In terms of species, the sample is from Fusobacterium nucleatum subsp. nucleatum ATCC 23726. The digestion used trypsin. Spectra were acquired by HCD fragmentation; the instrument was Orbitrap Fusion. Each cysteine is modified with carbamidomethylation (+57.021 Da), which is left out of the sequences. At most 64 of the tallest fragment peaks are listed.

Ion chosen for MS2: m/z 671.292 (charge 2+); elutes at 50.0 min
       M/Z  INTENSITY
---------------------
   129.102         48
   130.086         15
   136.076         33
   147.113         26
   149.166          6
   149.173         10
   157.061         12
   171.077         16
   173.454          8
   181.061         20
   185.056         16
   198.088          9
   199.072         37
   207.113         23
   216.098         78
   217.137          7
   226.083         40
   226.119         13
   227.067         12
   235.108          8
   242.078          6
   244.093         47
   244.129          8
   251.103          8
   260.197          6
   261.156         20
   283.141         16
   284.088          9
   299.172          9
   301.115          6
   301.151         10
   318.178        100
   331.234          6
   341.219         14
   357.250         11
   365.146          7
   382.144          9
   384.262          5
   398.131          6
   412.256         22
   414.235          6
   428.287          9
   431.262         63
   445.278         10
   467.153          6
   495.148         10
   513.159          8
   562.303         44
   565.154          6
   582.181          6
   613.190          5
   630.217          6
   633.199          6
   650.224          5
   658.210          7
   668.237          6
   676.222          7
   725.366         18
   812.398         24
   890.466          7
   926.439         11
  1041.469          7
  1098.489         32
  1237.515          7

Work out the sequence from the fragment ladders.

A precursor at m/z 671.292 with charge 2+ means a neutral mass of 1340.569 Da.

y ions read from the C-terminal end; the starting point is water plus a proton (19.018):
y1 147.113: +128.095 = K
y2 261.156: +114.043 = N
y3 318.178: +57.022 = G
y4 431.262: +113.084 = L/I
y5 562.303: +131.041 = M
y6 725.366: +163.063 = Y
y7 812.398: +87.032 = S
y8 926.439: +114.041 = N
y9 1041.469: +115.030 = a gap consistent with D
y10 1098.489: +57.020 = G
Spacing between the final y ion and MH+: 243.09 = a mass that would fit D + Q, or E + N, or G + W

Take a proton (1.007) as the start and read the b series from the N-terminus:
b2 244.093: +243.086 = a mass that would fit D + Q, or E + N, or G + W
b3 301.115: +57.022 = G

The steps fix (243.086 Da)G(115.030 Da)NSYMLGNK, where a mass stands for residues that they leave open. Any L could be I.

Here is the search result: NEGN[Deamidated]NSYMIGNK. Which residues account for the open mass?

The gap of 243.086 is NE, calculated 243.086.
The gap of 115.030 is N[Deamidated], calculated 115.027.
Calculated mass 1340.567 Da; observed 1340.569 Da.

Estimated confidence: 90%
Other contenders: NEGNN[Deamidated]SYMIGNK, probability 10%
Assigned peaks (best match): {"y1": 147.113, "y2": 261.156, "y3": 318.178, "y4": 431.262, "y5": 562.303, "y6": 725.366, "y7": 812.398, "y8": 926.439, "y9": 1041.469, "y10": 1098.489, "b2": 244.093, "b3": 301.115, "y1-H2O": 129.102, "y1-NH3": 130.086, "y2-NH3": 244.129, "y3-NH3": 301.151, "y4-NH3": 414.235, "b2-H2O": 226.083, "b2-NH3": 227.067, "b3-NH3": 284.088, "b4-H2O": 398.131, "b5-NH3": 513.159, "a2": 216.098, "int(SY)": 251.103, "int(NSY)": 365.146, "int(SYM)": 382.144, "imm(Y)": 136.076}